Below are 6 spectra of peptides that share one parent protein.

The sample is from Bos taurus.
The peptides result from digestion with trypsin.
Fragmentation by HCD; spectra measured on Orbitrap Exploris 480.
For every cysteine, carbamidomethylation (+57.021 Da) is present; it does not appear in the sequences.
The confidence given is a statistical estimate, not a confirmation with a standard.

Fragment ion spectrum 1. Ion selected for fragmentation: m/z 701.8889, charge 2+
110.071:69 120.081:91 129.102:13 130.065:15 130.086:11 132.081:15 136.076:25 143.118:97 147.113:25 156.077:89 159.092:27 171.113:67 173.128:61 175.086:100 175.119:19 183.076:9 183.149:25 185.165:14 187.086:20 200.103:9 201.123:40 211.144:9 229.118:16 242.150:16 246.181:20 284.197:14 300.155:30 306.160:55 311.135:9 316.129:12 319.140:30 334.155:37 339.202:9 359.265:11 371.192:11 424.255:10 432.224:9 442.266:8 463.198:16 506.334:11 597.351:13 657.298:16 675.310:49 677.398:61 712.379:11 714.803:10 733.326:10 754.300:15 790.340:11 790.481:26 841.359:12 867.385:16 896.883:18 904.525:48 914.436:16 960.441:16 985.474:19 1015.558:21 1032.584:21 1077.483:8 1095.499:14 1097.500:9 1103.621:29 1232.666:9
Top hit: GLEAQNLGNFIVK
Assignment confidence: very strong
Marked peaks: [(143.118, "a2"), (120.081, "imm F"), (171.113, "b2"), (677.398, "y6"), (904.525, "y8"), (319.140, "internal GNF"), (300.155, "b3"), (1103.621, "y10"), (790.481, "y7"), (147.113, "y1"), (1032.584, "y9"), (1015.558, "y9-NH3"), (246.181, "y2"), (129.102, "y1-H2O"), (371.192, "b4"), (130.086, "y1-NH3"), (506.334, "y4"), (359.265, "y3"), (1232.666, "y11"), (339.202, "y6 2+"), (432.224, "internal LGNF")]

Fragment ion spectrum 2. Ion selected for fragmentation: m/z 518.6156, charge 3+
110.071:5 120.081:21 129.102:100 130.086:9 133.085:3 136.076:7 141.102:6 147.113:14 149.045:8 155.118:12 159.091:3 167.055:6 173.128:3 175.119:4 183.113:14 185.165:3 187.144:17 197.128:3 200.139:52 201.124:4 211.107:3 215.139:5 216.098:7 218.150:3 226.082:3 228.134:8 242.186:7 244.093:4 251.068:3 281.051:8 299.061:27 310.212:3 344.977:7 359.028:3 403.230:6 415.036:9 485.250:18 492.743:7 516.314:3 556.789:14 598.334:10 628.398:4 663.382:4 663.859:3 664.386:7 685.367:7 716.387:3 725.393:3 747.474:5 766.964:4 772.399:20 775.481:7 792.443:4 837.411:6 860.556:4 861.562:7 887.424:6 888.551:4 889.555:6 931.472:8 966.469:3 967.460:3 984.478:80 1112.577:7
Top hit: NLTLKPDSSLYRF
Assignment confidence: very strong
Marked peaks: [(984.478, "y8"), (200.139, "a2"), (120.081, "imm F"), (772.399, "y6"), (485.250, "y3"), (187.144, "internal LT-CO"), (183.113, "internal SL-H2O"), (556.789, "y9 2+"), (598.334, "y4"), (228.134, "b2"), (492.743, "y8 2+"), (685.367, "y5"), (136.076, "imm Y"), (242.186, "internal LK"), (1112.577, "y9"), (887.424, "y7"), (215.139, "internal LT"), (201.124, "internal SL"), (173.128, "internal SL-CO"), (663.859, "y11 2+"), (967.460, "y8-NH3"), (966.469, "y8-H2O"), (197.128, "internal LT-H2O"), (211.107, "b2-NH3")]

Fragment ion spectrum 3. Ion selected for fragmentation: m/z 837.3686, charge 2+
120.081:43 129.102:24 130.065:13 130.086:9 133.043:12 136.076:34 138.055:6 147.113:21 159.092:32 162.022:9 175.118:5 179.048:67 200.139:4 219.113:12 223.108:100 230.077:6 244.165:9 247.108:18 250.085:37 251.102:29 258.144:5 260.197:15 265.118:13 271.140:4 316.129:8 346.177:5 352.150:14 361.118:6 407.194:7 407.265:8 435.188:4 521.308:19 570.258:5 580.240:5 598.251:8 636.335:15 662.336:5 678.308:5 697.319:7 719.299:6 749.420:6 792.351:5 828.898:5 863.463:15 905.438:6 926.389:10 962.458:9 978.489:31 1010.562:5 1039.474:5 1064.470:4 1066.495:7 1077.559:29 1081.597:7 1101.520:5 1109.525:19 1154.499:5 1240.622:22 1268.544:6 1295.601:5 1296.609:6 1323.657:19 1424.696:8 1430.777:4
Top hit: KEFSGENLGFWEAC
Assignment confidence: very strong
Marked peaks: [(179.048, "y1"), (120.081, "imm F"), (250.085, "y2"), (159.092, "imm W"), (1109.525, "b10"), (133.043, "imm C(cam)"), (962.458, "b9"), (905.438, "b8"), (361.118, "y3-H2O"), (1296.609, "b11 M+1"), (258.144, "b2"), (678.308, "b6"), (792.351, "b7"), (1295.601, "b11")]

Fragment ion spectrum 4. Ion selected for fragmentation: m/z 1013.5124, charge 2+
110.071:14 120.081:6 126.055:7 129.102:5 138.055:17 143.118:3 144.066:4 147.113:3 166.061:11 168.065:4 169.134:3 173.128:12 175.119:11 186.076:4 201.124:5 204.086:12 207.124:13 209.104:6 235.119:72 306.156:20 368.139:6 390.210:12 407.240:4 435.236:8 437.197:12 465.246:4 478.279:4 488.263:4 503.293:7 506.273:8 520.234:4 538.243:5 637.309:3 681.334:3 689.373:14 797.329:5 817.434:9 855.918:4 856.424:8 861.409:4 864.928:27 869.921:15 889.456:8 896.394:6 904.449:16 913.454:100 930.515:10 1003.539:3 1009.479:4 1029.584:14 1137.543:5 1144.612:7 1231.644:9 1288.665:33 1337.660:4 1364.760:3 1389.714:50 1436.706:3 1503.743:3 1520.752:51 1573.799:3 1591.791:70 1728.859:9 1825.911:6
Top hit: SIPHAMTGSDVLQWISQR
Assignment confidence: very strong
Marked peaks: [(913.454, "y16 2+"), (235.119, "internal PH"), (1591.791, "y14"), (1520.752, "y13"), (1389.714, "y12"), (1288.665, "y11"), (864.928, "y15 2+"), (306.156, "internal PHA"), (904.449, "y16-H2O 2+"), (110.071, "imm H"), (1029.584, "y8"), (689.373, "y5"), (207.124, "internal PH-CO"), (390.210, "y3"), (173.128, "a2"), (437.197, "internal PHAM"), (175.119, "y1"), (930.515, "y7"), (817.434, "y6"), (1231.644, "y10"), (1728.859, "y15"), (435.236, "b4"), (506.273, "b5"), (1144.612, "y9"), (503.293, "y4"), (209.104, "internal HA"), (1825.911, "y16"), (538.243, "internal PHAMT"), (201.124, "b2"), (1337.660, "b13"), (407.240, "a4"), (488.263, "b5-H2O"), (855.918, "y15-H2O 2+"), (478.279, "a5"), (637.309, "b6")]

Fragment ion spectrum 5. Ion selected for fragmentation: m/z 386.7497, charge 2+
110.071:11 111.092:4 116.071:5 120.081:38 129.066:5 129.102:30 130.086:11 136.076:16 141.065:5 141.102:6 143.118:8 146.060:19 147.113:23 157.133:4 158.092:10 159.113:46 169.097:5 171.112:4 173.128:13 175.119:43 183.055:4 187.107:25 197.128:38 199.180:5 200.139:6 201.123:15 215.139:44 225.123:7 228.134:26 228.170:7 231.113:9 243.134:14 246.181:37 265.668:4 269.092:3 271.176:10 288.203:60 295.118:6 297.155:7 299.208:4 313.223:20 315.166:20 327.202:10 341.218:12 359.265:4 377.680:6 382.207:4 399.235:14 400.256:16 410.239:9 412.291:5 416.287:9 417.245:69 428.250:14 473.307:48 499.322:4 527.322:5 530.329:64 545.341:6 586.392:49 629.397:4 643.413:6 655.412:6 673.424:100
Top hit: VSLGGIVK
Assignment confidence: very strong
Marked peaks: [(673.424, "y7"), (586.392, "y6"), (473.307, "y5"), (159.113, "a2"), (246.181, "y2"), (129.102, "y1-H2O"), (228.134, "internal LGG"), (187.107, "b2"), (147.113, "y1"), (315.166, "internal SLGG"), (341.218, "internal LGGI"), (130.086, "y1-NH3"), (327.202, "internal GGIV"), (416.287, "y4"), (228.170, "y2-H2O"), (655.412, "y7-H2O"), (169.097, "b2-H2O"), (527.322, "b6"), (359.265, "y3"), (499.322, "a6")]

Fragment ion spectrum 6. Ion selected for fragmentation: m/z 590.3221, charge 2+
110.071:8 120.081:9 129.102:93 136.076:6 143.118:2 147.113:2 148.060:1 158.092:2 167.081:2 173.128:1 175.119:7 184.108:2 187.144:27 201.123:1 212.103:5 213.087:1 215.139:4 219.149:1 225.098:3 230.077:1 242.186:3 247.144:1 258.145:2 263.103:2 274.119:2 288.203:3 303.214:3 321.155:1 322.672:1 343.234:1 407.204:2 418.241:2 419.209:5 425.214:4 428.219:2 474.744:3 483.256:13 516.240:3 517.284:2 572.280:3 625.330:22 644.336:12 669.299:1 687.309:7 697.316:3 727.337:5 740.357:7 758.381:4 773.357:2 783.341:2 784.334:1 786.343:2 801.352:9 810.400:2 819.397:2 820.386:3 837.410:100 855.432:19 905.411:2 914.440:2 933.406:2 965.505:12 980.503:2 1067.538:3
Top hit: TLKPDSSLYR
Assignment confidence: very strong
Marked peaks: [(837.410, "y7"), (187.144, "a2"), (625.330, "y5"), (483.256, "y8 2+"), (965.505, "y8"), (175.119, "y1"), (740.357, "y6"), (136.076, "imm Y"), (419.209, "y7 2+"), (215.139, "b2"), (242.186, "internal LK"), (820.386, "y7-NH3"), (474.744, "y8-NH3 2+"), (819.397, "y7-H2O"), (158.092, "y1-NH3"), (213.087, "internal PD"), (343.234, "b3"), (201.123, "internal SL"), (173.128, "internal SL-CO"), (321.155, "y2-NH3")]

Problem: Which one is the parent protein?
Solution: Regulator of G-protein signaling 9 (RGS9, O46469).

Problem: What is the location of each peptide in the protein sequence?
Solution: SIPHAMTGSDVLQWISQR (45-62), GLEAQNLGNFIVK (67-79), NLTLKPDSSLYRF (91-103), TLKPDSSLYR (93-102), VSLGGIVK (242-249), KEFSGENLGFWEAC (319-332).

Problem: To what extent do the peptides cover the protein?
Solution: Of the 484 residues in the protein, the peptides cover 66, or 14%.